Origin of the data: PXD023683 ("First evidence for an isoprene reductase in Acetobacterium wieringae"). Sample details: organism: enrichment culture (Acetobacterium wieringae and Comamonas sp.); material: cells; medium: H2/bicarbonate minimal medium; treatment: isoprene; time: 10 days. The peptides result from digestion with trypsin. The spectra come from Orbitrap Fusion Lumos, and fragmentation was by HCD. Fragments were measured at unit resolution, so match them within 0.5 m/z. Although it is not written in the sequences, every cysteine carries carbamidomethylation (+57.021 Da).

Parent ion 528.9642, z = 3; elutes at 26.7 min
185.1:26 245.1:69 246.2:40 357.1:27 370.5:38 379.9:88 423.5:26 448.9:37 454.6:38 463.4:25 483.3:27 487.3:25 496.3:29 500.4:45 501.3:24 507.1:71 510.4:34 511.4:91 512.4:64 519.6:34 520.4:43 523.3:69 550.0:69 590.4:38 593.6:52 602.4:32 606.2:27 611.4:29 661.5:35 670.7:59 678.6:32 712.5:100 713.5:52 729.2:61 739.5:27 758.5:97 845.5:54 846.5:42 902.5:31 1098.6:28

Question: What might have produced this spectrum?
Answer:
1) KTGLSPVYHVQEVK (99%)

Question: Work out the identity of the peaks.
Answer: y3-H2O 357.1; b8++ 423.5; b9-H2O++ 483.3; b5 487.3; parent-H2O+++ 523.3; y9++ 550.0; y10++ 593.6; y5 602.4; b11++ 606.2; b12++ 670.7; y12++ 678.6; y13++ 729.2; y6 739.5; y7 902.5; y9 1098.6

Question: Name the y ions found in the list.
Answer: y5, y6, y7, y9, y10, y12 and y13.

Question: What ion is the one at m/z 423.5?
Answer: At m/z 423.5 the ion is b8++, which denotes the first 8 residues (KTGLSPVY), charge 2+.